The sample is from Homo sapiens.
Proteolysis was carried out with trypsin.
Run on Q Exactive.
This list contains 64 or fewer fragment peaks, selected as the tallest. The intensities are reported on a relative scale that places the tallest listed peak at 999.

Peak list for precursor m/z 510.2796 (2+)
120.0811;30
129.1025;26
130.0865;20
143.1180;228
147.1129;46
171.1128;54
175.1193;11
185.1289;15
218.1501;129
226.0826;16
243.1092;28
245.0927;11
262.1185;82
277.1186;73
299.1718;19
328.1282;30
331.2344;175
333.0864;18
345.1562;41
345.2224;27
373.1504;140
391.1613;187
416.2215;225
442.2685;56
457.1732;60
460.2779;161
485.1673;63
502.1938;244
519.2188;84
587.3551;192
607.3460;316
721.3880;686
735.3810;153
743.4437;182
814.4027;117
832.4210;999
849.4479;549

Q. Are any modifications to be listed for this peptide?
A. No, nothing to report.

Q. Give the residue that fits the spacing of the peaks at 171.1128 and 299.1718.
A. The gap is 128.0590, which matches glutamine (Q), residue mass 128.0586.

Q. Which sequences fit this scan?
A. GLQNFEIAK
Confidence: high

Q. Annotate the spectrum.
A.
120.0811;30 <imm. F>
129.1025;26 <y1-H2O>
130.0865;20 <y1-NH3>
143.1180;228 <a2>
147.1129;46 <y1>
171.1128;54 <b2>
175.1193;11 <unknown>
185.1289;15 <int IA>
218.1501;129 <y2>
226.0826;16 <unknown>
243.1092;28 <int QN>
245.0927;11 <unknown>
262.1185;82 <int NF>
277.1186;73 <int FE>
299.1718;19 <b3>
328.1282;30 <unknown>
331.2344;175 <y3>
333.0864;18 <unknown>
345.1562;41 <unknown>
345.2224;27 <unknown>
373.1504;140 <int NFE-H2O>
391.1613;187 <int NFE>
416.2215;225 <y7-H2O(2+)>
442.2685;56 <y4-H2O>
457.1732;60 <unknown>
460.2779;161 <y4>
485.1673;63 <unknown>
502.1938;244 <unknown>
519.2188;84 <int QNFE>
587.3551;192 <unknown>
607.3460;316 <y5>
721.3880;686 <y6>
735.3810;153 <unknown>
743.4437;182 <unknown>
814.4027;117 <unknown>
832.4210;999 <y7-NH3>
849.4479;549 <y7>